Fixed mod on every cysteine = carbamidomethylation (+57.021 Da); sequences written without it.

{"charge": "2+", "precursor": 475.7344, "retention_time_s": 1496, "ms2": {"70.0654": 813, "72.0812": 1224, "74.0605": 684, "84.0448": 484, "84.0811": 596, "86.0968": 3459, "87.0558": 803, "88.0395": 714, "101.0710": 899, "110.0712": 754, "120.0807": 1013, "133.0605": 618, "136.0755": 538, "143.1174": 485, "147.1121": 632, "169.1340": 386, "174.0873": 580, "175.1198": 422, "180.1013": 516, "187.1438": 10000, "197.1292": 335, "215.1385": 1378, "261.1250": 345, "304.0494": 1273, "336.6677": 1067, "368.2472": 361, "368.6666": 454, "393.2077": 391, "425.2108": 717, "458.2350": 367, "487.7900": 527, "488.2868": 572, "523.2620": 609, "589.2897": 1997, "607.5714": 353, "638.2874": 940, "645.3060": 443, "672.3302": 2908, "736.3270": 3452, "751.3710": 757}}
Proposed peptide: TLM[Oxidation]DLRAD, highly likely
Formula: C38H67N11O15S
Calculated mass: 949.4539 Da
Share of listed intensity explained: 62%
Bonds covered: 3 of 7
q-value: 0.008
Source protein: Proteasome subunit beta type 1, putative (TGME49_290005, S8F038)
Protein positions: 352-359
Observed mass: 949.454 Da
Order not shown by the fragments: D4-D8
Annotated peaks:
y(5): 589.2897
y(6): 736.3270
y(6)^2+: 368.6666
y(7)^2+: 425.2108
b(2): 215.1385
y(6)-64: 672.3302
y(6)-64^2+: 336.6677
y(7)-64^2+: 393.2077
b(2)-18: 197.1292
a(1): 74.0605
a(2): 187.1438
internal LM[Oxidation]: 261.1250
Imm-L/I: 86.0968
Imm-D: 88.0395

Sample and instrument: The sample was obtained from Toxoplasma gondii. The peptides come from proteins digested with trypsin. The mass spectrometer was Q Exactive HF.